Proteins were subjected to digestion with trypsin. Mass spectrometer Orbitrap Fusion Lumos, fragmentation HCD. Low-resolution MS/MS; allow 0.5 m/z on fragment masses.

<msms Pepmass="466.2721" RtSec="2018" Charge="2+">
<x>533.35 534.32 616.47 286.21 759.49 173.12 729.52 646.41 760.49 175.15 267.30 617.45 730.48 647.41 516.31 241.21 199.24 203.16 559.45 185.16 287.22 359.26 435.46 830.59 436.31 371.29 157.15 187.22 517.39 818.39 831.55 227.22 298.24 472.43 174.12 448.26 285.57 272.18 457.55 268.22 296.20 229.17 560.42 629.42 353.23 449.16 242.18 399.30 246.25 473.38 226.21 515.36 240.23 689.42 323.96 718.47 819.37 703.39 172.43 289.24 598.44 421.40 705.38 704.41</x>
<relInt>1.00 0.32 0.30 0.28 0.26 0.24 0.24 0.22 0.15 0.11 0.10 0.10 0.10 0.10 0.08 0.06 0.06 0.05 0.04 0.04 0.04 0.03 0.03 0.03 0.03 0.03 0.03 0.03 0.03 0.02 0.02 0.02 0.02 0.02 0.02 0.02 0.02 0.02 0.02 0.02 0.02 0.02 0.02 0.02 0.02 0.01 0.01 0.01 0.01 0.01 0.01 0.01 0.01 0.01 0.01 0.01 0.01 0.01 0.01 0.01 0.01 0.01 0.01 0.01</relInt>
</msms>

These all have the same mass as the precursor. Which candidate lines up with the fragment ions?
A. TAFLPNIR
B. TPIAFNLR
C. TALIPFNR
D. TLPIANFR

TALIPFNR, listed as C. The b and y ion matches total 4 for A, 3 for B, 12 for C and 4 for D.

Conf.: 0.99
Fragment assignments: 175.15 (y1), 436.31 (y3), 533.35 (y4), 267.30 (y4++), 646.41 (y5), 759.49 (y6), 830.59 (y7), 173.12 (b2), 286.21 (b3), 157.15 (y1-H2O), 272.18 (y2-NH3), 516.31 (y4-NH3), 371.29 (a4), 517.39 (y4-NH3 isotope), 534.32 (y4 isotope), 647.41 (y5 isotope), 760.49 (y6 isotope)